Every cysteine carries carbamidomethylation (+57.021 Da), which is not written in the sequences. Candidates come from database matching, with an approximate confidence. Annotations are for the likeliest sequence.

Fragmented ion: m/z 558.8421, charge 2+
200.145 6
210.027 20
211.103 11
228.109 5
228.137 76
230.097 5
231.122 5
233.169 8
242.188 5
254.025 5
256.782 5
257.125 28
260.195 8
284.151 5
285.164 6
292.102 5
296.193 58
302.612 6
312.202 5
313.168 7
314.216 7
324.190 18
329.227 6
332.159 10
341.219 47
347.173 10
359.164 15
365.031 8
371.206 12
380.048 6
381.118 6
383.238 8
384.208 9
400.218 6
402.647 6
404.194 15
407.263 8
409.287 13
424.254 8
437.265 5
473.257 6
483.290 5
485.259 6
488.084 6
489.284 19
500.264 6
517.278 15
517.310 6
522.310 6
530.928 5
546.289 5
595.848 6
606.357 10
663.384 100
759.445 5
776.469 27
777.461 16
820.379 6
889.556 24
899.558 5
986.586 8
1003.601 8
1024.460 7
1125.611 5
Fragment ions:
mz,ion
260.20,y2
407.26,y3
606.36,y5
663.38,y6
776.47,y7
889.56,y8
1003.60,y9
228.14,b2
341.22,b3
242.19,y2-H2O
759.45,y7-NH3
986.59,y9-NH3
324.19,b3-NH3
257.13,int(GAQ)
347.17,int(AQF)
404.19,int(GAQF)
Likeliest peptide: LNLLGAQFLK [very high, 99%]
Calculated mass: 1115.6703 Da | Error: -0.6 ppm | Matched intensity: 49% | Bonds covered: 7 of 9 | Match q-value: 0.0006 | Protein: Large ribosomal subunit protein mL57 (MRPL15, P36523) | Protein positions: 107-116 | Taxon: Saccharomyces cerevisiae | Neutral mass: 1115.670 Da | Order taken from the database: A6-Q7, L9-K10

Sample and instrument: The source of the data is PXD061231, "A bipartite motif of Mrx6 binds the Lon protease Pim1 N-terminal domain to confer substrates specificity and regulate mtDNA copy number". Sample from Saccharomyces cerevisiae. Sample conditions: material: mitochondria. Proteolytic enzyme: trypsin. Instrument for these spectra: impact II. The peak lists were processed by MaxQuant, which moves fragments of known charge to their 1+ m/z.